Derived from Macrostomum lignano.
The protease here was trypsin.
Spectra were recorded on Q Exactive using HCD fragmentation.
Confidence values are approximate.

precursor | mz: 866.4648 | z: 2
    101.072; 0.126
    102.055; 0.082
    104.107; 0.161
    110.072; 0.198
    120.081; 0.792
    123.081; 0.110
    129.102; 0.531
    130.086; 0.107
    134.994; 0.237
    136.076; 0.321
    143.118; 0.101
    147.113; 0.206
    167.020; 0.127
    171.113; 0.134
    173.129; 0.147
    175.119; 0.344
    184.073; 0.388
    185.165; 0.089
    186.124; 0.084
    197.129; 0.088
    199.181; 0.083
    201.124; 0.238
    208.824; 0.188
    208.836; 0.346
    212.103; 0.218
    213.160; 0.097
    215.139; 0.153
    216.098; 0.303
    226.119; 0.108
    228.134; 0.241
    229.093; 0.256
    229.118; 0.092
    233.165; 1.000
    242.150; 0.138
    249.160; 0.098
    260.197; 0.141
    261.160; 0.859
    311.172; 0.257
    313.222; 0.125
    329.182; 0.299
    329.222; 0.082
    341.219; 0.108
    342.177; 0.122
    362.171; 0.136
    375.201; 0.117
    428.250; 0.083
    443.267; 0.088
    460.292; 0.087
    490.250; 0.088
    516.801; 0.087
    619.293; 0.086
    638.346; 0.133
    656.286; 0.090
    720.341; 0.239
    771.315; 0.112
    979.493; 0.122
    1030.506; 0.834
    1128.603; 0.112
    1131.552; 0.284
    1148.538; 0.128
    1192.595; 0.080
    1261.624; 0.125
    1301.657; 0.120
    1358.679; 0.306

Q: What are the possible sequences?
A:
#1 LFIGGLTPNVTEDDLK (0.99)

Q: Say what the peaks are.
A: 102.055 -> immonium E | 120.081 -> immonium F | 129.102 -> y1-H2O | 130.086 -> y1-NH3 | 147.113 -> y1 | 228.134 -> internal IGG | 233.165 -> a2 | 260.197 -> y2 | 261.160 -> b2 | 311.172 -> internal PNV | 329.182 -> internal GGLT | 341.219 -> internal IGGL | 375.201 -> internal FIGG | 490.250 -> y4 | 619.293 -> y5 | 656.286 -> internal PNVTED | 720.341 -> y6 | 1030.506 -> y9 | 1131.552 -> y10 | 1301.657 -> y12 | 1358.679 -> y13

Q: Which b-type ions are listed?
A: b2.

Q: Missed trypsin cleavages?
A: No missed sites.

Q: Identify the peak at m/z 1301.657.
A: At m/z 1301.657 the ion is y12, which denotes the last 12 residues (GLTPNVTEDDLK), charge 1+.

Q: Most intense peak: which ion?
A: m/z 233.165 = a2; the first 2 residues (LF), charge 1+, minus CO.